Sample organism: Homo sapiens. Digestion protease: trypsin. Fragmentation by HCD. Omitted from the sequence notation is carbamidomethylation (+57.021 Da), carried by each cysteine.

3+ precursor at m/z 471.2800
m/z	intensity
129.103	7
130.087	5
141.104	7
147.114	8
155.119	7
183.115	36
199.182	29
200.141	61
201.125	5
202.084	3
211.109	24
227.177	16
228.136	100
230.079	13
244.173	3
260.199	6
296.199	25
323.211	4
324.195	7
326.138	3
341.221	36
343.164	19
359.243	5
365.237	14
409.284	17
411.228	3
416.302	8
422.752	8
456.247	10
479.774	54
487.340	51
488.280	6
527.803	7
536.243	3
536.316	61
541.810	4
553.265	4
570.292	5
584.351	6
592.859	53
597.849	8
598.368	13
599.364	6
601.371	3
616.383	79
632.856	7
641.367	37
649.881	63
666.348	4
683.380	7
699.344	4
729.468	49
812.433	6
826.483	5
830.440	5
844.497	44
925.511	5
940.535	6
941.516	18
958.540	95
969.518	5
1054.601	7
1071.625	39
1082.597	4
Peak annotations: 147.114 y1; 260.199 y2; 416.302 y3; 487.340 y4; 244.173 y4++; 616.383 y5; 729.468 y6; 365.237 y6++; 844.497 y7; 422.752 y7++; 958.540 y8; 479.774 y8++; 1071.625 y9; 536.316 y9++; 592.859 y10++; 649.881 y11++; 228.136 b2; 341.221 b3; 683.380 b6; 925.511 b8; 129.103 y1-H2O; 130.087 y1-NH3; 598.368 y5-H2O; 826.483 y7-H2O; 940.535 y8-H2O; 941.516 y8-NH3; 1054.601 y9-NH3; 527.803 y9-NH3++; 584.351 y10-NH3++; 641.367 y11-NH3++; 211.109 b2-NH3; 323.211 b3-H2O; 324.195 b3-NH3; 666.348 b6-NH3; 200.141 a2; 199.182 int LL-CO; 202.084 int ND-CO; 227.177 int LL; 230.079 int ND; 343.164 int LND; 456.247 int LLND
Call: INLLNDLEARLK
Estimated probability: 90%
Alternatives: nothing close
Elemental formula: C62H110N18O19
Calculated monoisotopic mass: 1410.8195 Da
Bond coverage: 11 of 11
From protein: Rab11 family-interacting protein 4 (RAB11FIP4, Q86YS3)
Protein's organism: Homo sapiens
Stretches of unproven order: none